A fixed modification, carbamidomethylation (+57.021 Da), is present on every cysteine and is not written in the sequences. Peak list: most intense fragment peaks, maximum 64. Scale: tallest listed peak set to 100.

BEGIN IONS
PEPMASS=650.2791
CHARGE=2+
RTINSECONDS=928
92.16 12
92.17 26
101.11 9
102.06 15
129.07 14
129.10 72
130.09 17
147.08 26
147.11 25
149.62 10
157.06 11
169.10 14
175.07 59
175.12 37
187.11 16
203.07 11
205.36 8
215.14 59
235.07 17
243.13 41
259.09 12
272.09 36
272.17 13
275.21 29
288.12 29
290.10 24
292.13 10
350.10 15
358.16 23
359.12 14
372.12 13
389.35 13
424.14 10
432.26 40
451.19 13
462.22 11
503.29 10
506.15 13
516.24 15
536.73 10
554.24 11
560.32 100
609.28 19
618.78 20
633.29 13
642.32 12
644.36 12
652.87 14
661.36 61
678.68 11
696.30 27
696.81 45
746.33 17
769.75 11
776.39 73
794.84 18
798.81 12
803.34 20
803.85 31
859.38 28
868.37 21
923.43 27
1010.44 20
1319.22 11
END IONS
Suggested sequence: SSDSM(ox)DTGAGSIR - confident
Molecular formula: C48H82N16O24S | Calculated monoisotopic mass: 1298.5409 Da | Error: +2.1 ppm | Intensity explained: 40% | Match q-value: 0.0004 | Protein: ATPase inhibitor, mitochondrial (Atp5if1, O35143) | Residues: 29-41 | Taxon: Mus musculus | Neutral mass: 1298.544 Da | Residues the ladder does not order: G10-I12
Interpreted peaks: y6 560.32; y8 776.39; y7 661.36; b2 175.07; y4 432.26; y1 175.12; b3-H2O 272.09; y9 923.43; a2 147.08; b3 290.10; y10 1010.44; int DSM(ox) 350.10; b4-H2O 359.12; b5-H2O 506.15; b2-H2O 157.06; y9 2+ 462.22; y11-H2O 2+ 554.24; y5 503.29

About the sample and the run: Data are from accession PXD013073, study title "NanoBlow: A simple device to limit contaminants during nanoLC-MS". Sample source (organism): Mus musculus. The enzyme used for digestion was trypsin. The instrument was Q Exactive, and the fragmentation method was HCD.